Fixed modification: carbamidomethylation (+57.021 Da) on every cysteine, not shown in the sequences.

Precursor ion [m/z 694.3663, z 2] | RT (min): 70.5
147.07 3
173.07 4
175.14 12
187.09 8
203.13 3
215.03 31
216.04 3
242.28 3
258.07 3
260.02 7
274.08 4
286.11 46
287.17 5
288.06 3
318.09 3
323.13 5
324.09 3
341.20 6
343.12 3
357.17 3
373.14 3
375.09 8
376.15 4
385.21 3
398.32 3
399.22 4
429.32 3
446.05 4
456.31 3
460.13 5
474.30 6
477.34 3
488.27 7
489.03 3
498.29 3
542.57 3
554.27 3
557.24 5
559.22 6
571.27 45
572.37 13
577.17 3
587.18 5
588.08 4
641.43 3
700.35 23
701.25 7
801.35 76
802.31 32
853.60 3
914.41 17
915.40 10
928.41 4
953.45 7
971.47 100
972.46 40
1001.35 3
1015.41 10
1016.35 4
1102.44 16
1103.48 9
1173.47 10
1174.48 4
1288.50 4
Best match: VDAMGLTEPSIVR (99%)
Molecular formula: C59H102N16O20S
Calculated monoisotopic mass: 1386.7177 Da
Explained intensity: 78%
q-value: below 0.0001
Species: Filifactor alocis
Neutral mass: 1386.718 Da
Order not shown by the fragments: G5-L6
Identified fragments: 971.47: y9; 801.35: y7; 286.11: b3; 571.27: y5; 972.46: y9 isotope; 802.31: y7 isotope; 215.03: b2; 700.35: y6; 914.41: b9 or y8; 1102.44: y10; 572.37: y5 isotope; 175.14: y1; 1173.47: y11; 1103.48: y10 isotope; 187.09: a2; 953.45: y9-H2O; 701.25: y6 isotope; 474.30: y4; 559.22: a6; 587.18: b6; 274.08: y2; 1174.48: y11 isotope; 1288.50: y12; 446.05: a5; 399.22: b4-H2O; 554.27: y5-NH3; 1001.35: b10; 258.07: a3

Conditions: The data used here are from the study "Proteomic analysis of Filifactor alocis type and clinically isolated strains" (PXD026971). The biological material was derived from Filifactor alocis. Experimental condition: material: cells; medium: fastidious anaerobe agar; time: 3 days; extract: tryptic digest (PreOmics iST). The proteins had been digested by trypsin. MS2 spectra: HCD, acquired on Orbitrap Fusion. The fragment scans are low resolution (about ±0.5 m/z).